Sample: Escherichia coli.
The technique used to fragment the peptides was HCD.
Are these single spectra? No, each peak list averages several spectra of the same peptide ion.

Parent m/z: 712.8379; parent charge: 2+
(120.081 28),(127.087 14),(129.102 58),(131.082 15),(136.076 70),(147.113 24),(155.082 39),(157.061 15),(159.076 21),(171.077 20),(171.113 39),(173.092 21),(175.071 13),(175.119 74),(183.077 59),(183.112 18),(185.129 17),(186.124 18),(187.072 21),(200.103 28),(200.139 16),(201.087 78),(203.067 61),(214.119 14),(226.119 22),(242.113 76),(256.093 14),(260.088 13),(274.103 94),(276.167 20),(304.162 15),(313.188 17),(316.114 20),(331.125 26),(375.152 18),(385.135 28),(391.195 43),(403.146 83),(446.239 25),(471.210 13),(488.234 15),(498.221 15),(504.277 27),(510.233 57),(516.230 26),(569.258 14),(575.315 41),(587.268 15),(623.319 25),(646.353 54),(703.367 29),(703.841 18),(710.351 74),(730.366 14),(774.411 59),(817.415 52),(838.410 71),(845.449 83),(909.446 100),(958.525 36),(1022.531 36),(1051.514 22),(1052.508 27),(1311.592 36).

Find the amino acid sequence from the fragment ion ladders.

At charge 2+, a precursor m/z of 712.8379 gives a neutral mass of 1423.661 Da.

The y series is read from the C-terminus and starts from water plus a proton (19.018):
y1 175.119: +156.101 = R
y2 276.167: +101.048 = T
y4 510.233: +234.066 = a gap (could be C + M, or M(+15.99) + S, in either order)
y5 623.319: +113.086 = L/I
y6 710.351: +87.032 = S
y7 838.410: +128.059 = Q
y8 909.446: +71.036 = A
y9 1022.531: +113.085 = L/I
From the last y ion to the intact peptide (MH+): 402.14 = a gap (residues unknown)

b series, read from the N-terminus, starting from a proton (1.007):
b2 203.067: +202.060 = a gap (could be A + M, or C + V, or D + S, in either order)
b3 274.103: +71.036 = A
b4 403.146: +129.043 = E
b5 516.230: +113.084 = L/I
b6 587.268: +71.038 = A

Sequence with mass gaps: [202.060 Da]AELAQSL[234.066 Da]TR. L = Leu or Ile.

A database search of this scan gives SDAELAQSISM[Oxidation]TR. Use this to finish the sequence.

The gap of 202.060 is SD, calculated 202.059.
The gap of 234.066 is SM[Oxidation], calculated 234.067.
The peptide's calculated mass is 1423.661 Da.

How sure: 0.99
Identified fragments: 175.071 [a2], 175.119 [y1], 203.067 [b2], 256.093 [b3-H2O], 274.103 [b3], 276.167 [y2], 313.188 [int. LAQ], 316.114 [int. DAE], 375.152 [a4], 385.135 [b4-H2O], 403.146 [b4], 446.239 [y4-CH4SO], 488.234 [a5], 498.221 [b5-H2O], 510.233 [y4], 516.230 [b5], 569.258 [b6-H2O], 587.268 [b6], 623.319 [y5], 646.353 [y6-CH4SO], 710.351 [y6], 774.411 [y7-CH4SO], 838.410 [y7], 845.449 [y8-CH4SO], 909.446 [y8], 958.525 [y9-CH4SO], 1022.531 [y9]